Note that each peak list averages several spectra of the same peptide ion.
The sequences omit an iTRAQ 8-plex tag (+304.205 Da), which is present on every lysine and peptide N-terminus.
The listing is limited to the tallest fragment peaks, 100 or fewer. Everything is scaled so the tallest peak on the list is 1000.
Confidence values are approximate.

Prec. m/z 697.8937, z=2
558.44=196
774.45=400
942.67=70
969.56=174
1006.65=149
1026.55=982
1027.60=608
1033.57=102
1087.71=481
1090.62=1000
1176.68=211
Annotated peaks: 1033.57 (y9) | 1006.65 (b7)
Call: GM(+15.99)IGPVMITR
Match confidence: very low, 30%
Lower-ranked matches: GMIGPVM(+15.99)ITR - very low, 30%
Same sequence; the site is what is uncertain.

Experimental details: Derived from Arabidopsis thaliana. Fragmentation type: CID. Fragment m/z values are accurate only to about 0.5.